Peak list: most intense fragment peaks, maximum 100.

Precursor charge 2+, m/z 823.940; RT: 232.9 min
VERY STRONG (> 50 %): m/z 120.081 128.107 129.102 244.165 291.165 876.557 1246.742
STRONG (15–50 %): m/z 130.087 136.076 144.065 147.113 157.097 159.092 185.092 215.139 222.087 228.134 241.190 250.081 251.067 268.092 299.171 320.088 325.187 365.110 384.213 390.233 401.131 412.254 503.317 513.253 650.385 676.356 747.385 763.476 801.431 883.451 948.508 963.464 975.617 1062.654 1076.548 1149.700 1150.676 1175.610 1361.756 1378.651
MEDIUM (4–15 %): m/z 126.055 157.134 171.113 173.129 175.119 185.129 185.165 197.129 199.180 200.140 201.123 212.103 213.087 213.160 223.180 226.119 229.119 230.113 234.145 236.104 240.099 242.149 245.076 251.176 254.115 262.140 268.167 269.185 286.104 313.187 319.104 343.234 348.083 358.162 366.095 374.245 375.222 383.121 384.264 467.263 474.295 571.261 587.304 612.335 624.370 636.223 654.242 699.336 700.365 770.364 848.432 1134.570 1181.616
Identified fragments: 120.081 is Imm-F, 129.102 is y1-H2O, 130.087 is y1-NH3, 144.065 is a1, 147.113 is y1, 234.145 is y2, 268.092 is b2-H2O, 286.104 is b2, 291.165 is y3, 374.245 is int. LLF, 383.121 is b3-H2O, 390.233 is y4, 401.131 is b3, 503.317 is y5, 650.385 is y6, 654.242 is b6-H2O, 763.476 is y7, 876.557 is y8, 975.617 is y9, 1062.654 is y10, 1149.700 is y11, 1246.742 is y12, 1361.756 is y13
Candidate: [Acetyl]-ENDPSSVLLFLVGSK
How sure: almost certain
Formula: C74H119N17O25 | Explained intensity: 41% | From protein: Ras-related protein Rab-34 (RAB34, Q9BZG1) | Protein positions: 153-167 | Order not shown by the fragments: E1-N2

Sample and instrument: The sample derives from Homo sapiens. The sample: strain: OVISE; material: cultured cells; genotype: ARID1A mutant with tet-inducible wild-type ARID1A; treatment: vehicle (DMSO); time: 96 h; medium: RPMI 1640 with 10% fetal calf serum. The peptides result from digestion with trypsin. For these spectra the fragmentation method was HCD.